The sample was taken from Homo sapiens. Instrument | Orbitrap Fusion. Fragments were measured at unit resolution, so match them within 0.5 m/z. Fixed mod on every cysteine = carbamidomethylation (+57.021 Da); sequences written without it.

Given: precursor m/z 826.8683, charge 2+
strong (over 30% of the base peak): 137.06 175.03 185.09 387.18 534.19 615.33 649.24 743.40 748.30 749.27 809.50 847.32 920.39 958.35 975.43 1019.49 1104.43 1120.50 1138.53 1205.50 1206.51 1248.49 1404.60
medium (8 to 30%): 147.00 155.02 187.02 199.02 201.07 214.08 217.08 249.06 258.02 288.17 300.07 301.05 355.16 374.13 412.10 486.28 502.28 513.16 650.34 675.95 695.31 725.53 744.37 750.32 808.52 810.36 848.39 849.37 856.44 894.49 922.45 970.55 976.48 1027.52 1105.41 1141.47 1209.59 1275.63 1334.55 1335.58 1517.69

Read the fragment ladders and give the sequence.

Neutral mass 1651.722 Da (precursor m/z 826.8683, 2+).

Starting from water plus a proton (19.018), the y series reads from the C-terminus:
y ion 185.09: +166.07 = an unread stretch
y ion 300.07: +114.98 = D
y ion 387.18: +87.11 = S
y ion 534.19: +147.01 = F
y ion 649.24: +115.05 = D
y ion 748.30: +99.06 = V
y ion 847.32: +99.02 = V
y ion 975.43: +128.11 = K/Q
y ion 1104.43: +129.00 = E
y ion 1205.50: +101.07 = T
y ion 1334.55: +129.05 = E
Spacing between the final y ion and MH+: 318.18 = an unread stretch

Reading, N- to C-terminus: [318.18]ETE(K/Q)VVDFSD[166.07] (unresolved stretches are given as masses).

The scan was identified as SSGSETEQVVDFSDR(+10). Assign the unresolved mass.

SSGS weighs 318.118, for the gap of 318.18.
R(+10) weighs 166.109, for the gap of 166.07.
Total: 1651.720 Da calculated, 1651.722 Da from the precursor.

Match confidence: very strong, 99%
What each peak is: 185.09 [y1+] | 300.07 [y2+] | 387.18 [y3+] | 534.19 [y4+] | 649.24 [y5+] | 748.30 [y6+] | 847.32 [y7+] | 975.43 [y8+] | 1104.43 [y9+] | 1205.50 [y10+] | 1334.55 [y11+] | 175.03 [b2+] | 1404.60 [y12-NH3+] | 214.08 [b3-H2O+] | 1248.49 [b12-H2O+] | 147.00 [a2+] | 650.34 [y5+ iso1] | 749.27 [y6+ iso1] | 848.39 [y7+ iso1] | 976.48 [y8+ iso1] | 1105.41 [y9+ iso1] | 1206.51 [y10+ iso1] | 1335.58 [y11+ iso1]